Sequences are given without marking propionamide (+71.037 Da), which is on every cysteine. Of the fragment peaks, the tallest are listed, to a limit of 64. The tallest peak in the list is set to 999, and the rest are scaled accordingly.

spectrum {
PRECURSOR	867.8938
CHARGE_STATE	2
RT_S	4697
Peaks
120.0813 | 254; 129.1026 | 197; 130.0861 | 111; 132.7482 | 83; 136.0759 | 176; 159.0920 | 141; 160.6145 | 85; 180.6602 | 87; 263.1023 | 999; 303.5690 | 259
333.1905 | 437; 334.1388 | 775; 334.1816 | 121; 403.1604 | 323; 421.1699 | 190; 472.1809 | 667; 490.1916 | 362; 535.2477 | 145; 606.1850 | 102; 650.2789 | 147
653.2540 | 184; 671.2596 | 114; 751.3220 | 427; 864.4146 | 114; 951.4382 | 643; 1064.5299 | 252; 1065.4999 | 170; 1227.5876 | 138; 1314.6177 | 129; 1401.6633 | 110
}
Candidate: (fo)-YAASSYLSLTDSDWK
Posterior probability: 0.90
Modifications: formylation on the N-terminus
Molecular formula: C78H111N17O28
Error: -3.1 ppm
Matched intensity: 77%
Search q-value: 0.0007
Measured neutral mass: 1733.773 Da
Fragment assignments:
* 129.1026 = y(1)-H2O
* 130.0861 = y(1)-NH3
* 136.0759 = imm Y
* 159.0920 = imm W
* 263.1023 = b(2)
* 333.1905 = y(2)
* 334.1388 = b(3)
* 403.1604 = b(4)-H2O
* 421.1699 = b(4)
* 490.1916 = b(5)-H2O
* 535.2477 = y(4)
* 650.2789 = y(5)
* 653.2540 = b(6)-H2O
* 671.2596 = b(6)
* 751.3220 = y(6)
* 864.4146 = y(7)
* 951.4382 = y(8)
* 1064.5299 = y(9)
* 1227.5876 = y(10)
* 1314.6177 = y(11)
* 1401.6633 = y(12)

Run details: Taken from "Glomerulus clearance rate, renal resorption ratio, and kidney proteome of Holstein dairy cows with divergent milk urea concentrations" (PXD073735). Organism of origin: Bos taurus. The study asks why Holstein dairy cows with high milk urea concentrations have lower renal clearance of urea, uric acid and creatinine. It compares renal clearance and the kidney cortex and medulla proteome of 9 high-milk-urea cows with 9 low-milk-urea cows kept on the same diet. The sample: strain: German Holstein; material: kidney cortex and medulla; medium: total mixed ration, 15% crude protein. The proteins underwent trypsin digestion. Mass spectrometer used: Q Exactive HF.